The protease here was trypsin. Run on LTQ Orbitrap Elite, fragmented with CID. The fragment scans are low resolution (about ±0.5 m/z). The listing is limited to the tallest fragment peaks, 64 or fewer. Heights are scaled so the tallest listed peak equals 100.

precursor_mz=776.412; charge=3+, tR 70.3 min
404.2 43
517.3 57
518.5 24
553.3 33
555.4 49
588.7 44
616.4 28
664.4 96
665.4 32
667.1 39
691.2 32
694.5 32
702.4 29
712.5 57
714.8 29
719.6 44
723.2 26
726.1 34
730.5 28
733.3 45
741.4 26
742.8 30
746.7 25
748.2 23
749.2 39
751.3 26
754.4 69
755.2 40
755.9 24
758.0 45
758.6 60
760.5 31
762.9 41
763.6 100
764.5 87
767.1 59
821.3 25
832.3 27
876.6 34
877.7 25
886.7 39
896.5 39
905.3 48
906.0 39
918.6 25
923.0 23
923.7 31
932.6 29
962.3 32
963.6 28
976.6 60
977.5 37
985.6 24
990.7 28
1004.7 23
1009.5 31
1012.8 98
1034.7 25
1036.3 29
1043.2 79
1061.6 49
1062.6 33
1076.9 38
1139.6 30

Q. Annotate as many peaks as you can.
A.
- y3, 404.2
- y4, 517.3
- y5, 664.4
- y6, 763.6
- y7, 876.6
- y9, 1061.6
- y13++, 702.4
- y14++, 767.1
- y17++, 886.7
- b18++, 906.0
- b21++, 1076.9
- y20-H2O++, 1034.7
- y4 iso1, 518.5
- y5 iso1, 665.4
- y9 iso1, 1062.6

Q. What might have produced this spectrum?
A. LQQDAAAPEISAAGQLVM[Oxidation]LTQR
Conf.: fairly high, 90%

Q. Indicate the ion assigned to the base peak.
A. The peak at m/z 763.6 comes from y6, that is, the last 6 residues (VMLTQR), charge 1+.

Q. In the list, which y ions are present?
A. y3, y4, y5, y6, y7, y9, y13, y14 and y17.

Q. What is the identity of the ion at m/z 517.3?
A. The m/z 517.3 peak is y4, meaning the last 4 residues (LTQR), charge 1+.